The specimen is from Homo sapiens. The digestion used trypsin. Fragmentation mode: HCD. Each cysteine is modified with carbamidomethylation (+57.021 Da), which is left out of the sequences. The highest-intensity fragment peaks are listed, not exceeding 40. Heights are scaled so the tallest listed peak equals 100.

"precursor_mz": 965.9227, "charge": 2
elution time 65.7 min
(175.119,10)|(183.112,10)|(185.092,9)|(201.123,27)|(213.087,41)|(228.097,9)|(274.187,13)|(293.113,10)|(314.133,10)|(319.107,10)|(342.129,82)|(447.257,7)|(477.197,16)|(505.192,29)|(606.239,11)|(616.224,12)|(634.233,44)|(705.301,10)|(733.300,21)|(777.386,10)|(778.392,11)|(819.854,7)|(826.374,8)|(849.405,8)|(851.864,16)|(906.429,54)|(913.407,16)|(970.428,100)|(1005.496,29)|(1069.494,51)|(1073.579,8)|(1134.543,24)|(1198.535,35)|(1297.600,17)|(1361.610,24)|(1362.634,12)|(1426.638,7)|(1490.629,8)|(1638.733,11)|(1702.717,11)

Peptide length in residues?
16 residues in total.

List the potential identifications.
EVPDEYEVGSFM[Oxidation]EEVR (99%)

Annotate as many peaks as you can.
y1 = 175.119, y2 = 274.187, y6 = 826.374, y7 = 913.407, y8 = 970.428, y9 = 1069.494, y10 = 1198.535, y11 = 1361.610, y12 = 1490.629, y14 = 1702.717, y14++ = 851.864, b6 = 733.300, y7-CH4SO = 849.405, y8-CH4SO = 906.429, y9-CH4SO = 1005.496, y10-CH4SO = 1134.543, y11-CH4SO = 1297.600, y12-CH4SO = 1426.638, y14-CH4SO = 1638.733, a2 = 201.123, PD-CO internal = 185.092, PD internal = 213.087, EY internal = 293.113, PDE internal = 342.129, PDEY internal = 505.192, PDEYE internal = 634.233

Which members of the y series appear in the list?
y1, y2, y6, y7, y8, y9, y10, y11, y12 and y14.

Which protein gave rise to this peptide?
Dickkopf-related protein 3 (DKK3, Q9UBP4), residues 303 to 318.

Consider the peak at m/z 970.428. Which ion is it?
That's y8 at m/z 970.428, in other words the last 8 residues (GSFMEEVR), charge 1+.

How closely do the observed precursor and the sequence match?
Expected m/z 965.9224; deviation +0.3 ppm.